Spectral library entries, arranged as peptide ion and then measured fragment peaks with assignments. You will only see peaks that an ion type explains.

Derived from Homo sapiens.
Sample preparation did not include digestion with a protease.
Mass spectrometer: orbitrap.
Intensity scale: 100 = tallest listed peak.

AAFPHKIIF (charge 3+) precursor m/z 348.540
754.458 7.0 "y(6)"
657.407 11.1 "y(5)"
589.384 15.1 "PHKII internal"
520.341 7.2 "y(4)"
476.299 13.1 "PHKI internal"
379.244 5.2 "HKI internal"
377.734 11.3 "y(6)^2+"
363.213 11.8 "PHK internal"
329.208 2.2 "y(5)^2+"
279.169 2.4 "y(2)"
266.162 8.0 "HK internal"
245.129 2.9 "FP internal"
235.118 15.7 "PH internal"
219.113 6.7 "AF internal"
207.123 1.3 "PH-CO internal"
191.118 43.4 "AF-CO internal"
166.086 32.4 "y(1)"
143.082 9.4 "b(2)"
120.081 100.0 "Imm-F"
115.087 35.6 "a(2)"
110.072 6.2 "Imm-H"
86.097 93.4 "Imm-L/I"
84.082 4.4 "Imm-K-NH3"
Posterior probability: 99%

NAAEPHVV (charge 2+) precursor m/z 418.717
722.378 3.4 "y(7)"
651.348 17.8 "y(6)"
580.307 6.8 "y(5)"
562.298 19.5 "y(5)-H2O"
463.233 2.7 "EPHV internal"
451.266 80.7 "y(4)"
435.200 17.9 "AEPH internal"
433.256 3.1 "y(4)-H2O"
364.161 4.3 "EPH internal"
354.214 20.0 "y(3)"
346.152 6.8 "EPH-H2O internal"
334.187 16.7 "PHV internal"
257.124 7.1 "b(3)"
240.098 7.1 "b(3)-NH3"
239.114 3.3 "b(3)-H2O"
217.155 6.7 "y(2)"
186.088 40.1 "b(2)"
169.062 6.8 "b(2)-NH3"
158.093 100.0 "a(2)"
118.087 4.7 "y(1)"
110.072 10.0 "Imm-H"
102.055 9.1 "Imm-E"
87.056 29.8 "a(1)"
84.045 4.8 "Imm-E-H2O"
70.066 12.4 "Imm-P"
Posterior probability: 99%

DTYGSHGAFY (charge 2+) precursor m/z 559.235
901.380 9.2 "y(8)"
789.316 16.0 "b(8)"
771.302 2.5 "b(8)-H2O"
738.322 13.0 "y(7)"
720.313 12.0 "y(7)-H2O"
718.284 3.7 "b(7)"
594.268 7.0 "y(5)"
445.182 2.1 "YGSH internal"
362.135 1.7 "b(3)-H2O"
339.140 1.8 "GSHG internal"
329.149 11.2 "y(2)"
282.120 3.7 "GSH internal"
266.124 4.6 "HGA internal"
217.082 12.8 "b(2)"
199.072 2.5 "b(2)-H2O"
195.087 3.8 "HG internal"
189.087 38.7 "a(2)"
182.082 71.7 "y(1)"
136.076 100.0 "Imm-Y"
129.066 1.5 "GA internal"
120.081 41.2 "Imm-F"
110.072 12.3 "Imm-H"
101.071 1.2 "GA-CO internal"
88.040 2.0 "a(1)"
Posterior probability: 99%